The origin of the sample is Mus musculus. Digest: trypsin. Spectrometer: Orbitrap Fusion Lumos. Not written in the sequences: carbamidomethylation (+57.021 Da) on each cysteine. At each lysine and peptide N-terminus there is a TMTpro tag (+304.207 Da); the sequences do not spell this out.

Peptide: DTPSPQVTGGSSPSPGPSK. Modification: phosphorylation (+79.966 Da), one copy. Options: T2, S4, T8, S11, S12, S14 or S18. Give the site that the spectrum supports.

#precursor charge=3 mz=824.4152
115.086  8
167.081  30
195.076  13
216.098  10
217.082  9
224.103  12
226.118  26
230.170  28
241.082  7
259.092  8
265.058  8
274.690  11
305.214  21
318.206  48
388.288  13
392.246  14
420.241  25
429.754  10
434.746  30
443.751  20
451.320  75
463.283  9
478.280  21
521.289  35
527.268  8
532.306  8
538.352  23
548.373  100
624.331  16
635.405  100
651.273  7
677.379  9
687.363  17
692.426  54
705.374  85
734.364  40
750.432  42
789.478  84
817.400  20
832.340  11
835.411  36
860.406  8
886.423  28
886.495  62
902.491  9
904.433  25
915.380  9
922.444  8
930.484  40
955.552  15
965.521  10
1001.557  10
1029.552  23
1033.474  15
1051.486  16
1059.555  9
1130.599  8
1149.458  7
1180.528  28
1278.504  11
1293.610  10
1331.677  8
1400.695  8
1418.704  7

So it is S14: DTPSPQVTGGSSPS[Phospho]PGPSK. There is a fit between y7++ at 527.268 and b12 at 1418.704 and S14, and none between y7++ at 527.268 and b12 at 1418.704 and S12. S14, not S11, is consistent with y7++ at 527.268, b11 at 1331.677 and b12 at 1418.704. The evidence from y3 at 635.405, y4 at 692.426 and y5 at 789.478 fits S14 and not S18.

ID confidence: 99%
Matched peaks:
  451.320 y1
  538.352 y2
  635.405 y3
  318.206 y3++
  692.426 y4
  789.478 y5
  527.268 y7++
  835.411 y14++
  420.241 b1
  521.289 b2
  705.374 b4
  930.484 b6
  1029.552 b7
  1130.599 b8
  1331.677 b11
  1418.704 b12
  429.754 y6-H3PO4++
  955.552 y7-H3PO4
  478.280 y7-H3PO4++
  687.363 b4-H2O
  1400.695 b12-H2O
  392.246 a1
  677.379 a4
  902.491 a6
  1001.557 a7
  216.098 int. TGG
  226.118 int. PQ
  265.058 int. PS[Phospho]
  305.214 cleaved tag